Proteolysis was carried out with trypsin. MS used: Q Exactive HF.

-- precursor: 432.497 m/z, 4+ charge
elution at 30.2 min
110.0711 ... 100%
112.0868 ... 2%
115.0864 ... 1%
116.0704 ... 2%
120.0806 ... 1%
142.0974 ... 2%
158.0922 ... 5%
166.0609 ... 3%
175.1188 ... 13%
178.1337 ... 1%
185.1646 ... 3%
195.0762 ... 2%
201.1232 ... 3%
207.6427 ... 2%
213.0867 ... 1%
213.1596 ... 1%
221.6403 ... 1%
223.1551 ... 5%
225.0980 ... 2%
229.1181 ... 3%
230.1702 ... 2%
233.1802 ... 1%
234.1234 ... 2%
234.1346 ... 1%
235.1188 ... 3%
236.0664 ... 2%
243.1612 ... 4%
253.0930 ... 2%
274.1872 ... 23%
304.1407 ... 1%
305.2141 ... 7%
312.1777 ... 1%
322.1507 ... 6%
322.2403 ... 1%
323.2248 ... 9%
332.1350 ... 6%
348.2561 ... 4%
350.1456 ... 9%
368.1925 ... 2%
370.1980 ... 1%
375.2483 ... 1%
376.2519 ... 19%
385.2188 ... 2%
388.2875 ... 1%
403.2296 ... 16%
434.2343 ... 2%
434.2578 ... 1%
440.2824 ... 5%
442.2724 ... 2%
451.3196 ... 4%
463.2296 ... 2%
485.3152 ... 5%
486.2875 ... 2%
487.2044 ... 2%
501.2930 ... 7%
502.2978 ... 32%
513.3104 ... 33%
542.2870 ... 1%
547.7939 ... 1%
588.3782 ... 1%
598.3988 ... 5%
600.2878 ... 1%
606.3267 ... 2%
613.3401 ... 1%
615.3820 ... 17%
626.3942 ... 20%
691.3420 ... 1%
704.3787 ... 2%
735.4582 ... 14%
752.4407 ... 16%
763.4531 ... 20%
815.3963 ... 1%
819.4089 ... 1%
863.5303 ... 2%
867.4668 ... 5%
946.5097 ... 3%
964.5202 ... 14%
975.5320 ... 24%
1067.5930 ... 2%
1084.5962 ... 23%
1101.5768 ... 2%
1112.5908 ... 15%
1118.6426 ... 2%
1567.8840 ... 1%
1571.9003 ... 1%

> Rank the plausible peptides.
{"[TMTpro]-AHLHPDHLVEVR": 0.99}

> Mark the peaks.
imm H (110.0711) | b2 (513.3104) | y4 (502.2978) | b6 (975.5320) | a7 (1084.5962) | y2 (274.1872) | b4 (763.4531) | b3 (626.3942) | b1 (376.2519) | y5 (615.3820) | y6 (752.4407) | y3 (403.2296) | b7 (1112.5908) | a4 (735.4582) | y8 (964.5202) | y1 (175.1188) | internal HPD (350.1456) | cleaved tag (305.2141) | a2 (485.3152) | y7 (867.4668) | y1-NH3 (158.0922) | a3 (598.3988) | a1 (348.2561) | y8-H2O (946.5097) | internal LV-CO (185.1646) | internal VE (229.1181) | internal HP (235.1188) | internal VE-CO (201.1232) | y3-H2O (385.2188) | internal DH-CO (225.0980) | internal LHPD (463.2296) | internal DH (253.0930) | y9 (1101.5768) | y7++ (434.2343) | internal HPDH (487.2044) | imm R-NH3 (112.0868) | internal PDHLVE (691.3420) | y9-H2O++ (542.2870) | b7-H2O++ (547.7939) | internal LV (213.1596) | internal PD (213.0867) | b8++ (613.3401)

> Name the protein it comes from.
Oxysterol-binding protein (Osbpl11, A6IRL8), residues 221 to 232.

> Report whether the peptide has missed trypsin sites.
Count: 0.

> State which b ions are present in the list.
b1, b2, b3, b4, b6, b7 and b8.